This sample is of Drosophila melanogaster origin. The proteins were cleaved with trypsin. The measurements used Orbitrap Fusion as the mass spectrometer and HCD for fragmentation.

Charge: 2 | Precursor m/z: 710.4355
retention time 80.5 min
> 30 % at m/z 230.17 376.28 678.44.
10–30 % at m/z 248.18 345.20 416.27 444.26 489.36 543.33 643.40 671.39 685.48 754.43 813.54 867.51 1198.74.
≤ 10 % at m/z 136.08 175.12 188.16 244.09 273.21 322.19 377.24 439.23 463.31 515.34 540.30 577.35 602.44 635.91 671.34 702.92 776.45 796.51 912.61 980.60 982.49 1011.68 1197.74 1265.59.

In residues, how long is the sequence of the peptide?
Residue count: 8.

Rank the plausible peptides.
1) (+229.16)-DVVQM(+15.99)LIK(+229.16) (0.99)

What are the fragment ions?
230.17 intact tag | 345.20 b1 | 376.28 y1 | 416.27 a2 | 444.26 b2 | 489.36 y2 | 515.34 a3 | 543.33 b3 | 602.44 y3 | 643.40 a4 | 671.39 b4 | 678.44 precursor-CH4SO^2 | 685.48 y4-CH4SO | 754.43 b5-CH4SO | 813.54 y5-CH4SO | 867.51 b6-CH4SO | 912.61 y6-CH4SO | 980.60 b7-CH4SO | 1011.68 y7-CH4SO

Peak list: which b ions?
b1, b2, b3 and b4.

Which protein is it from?
Integrin-linked kinase (Ilk, Q9NHC7), residues 81 to 88.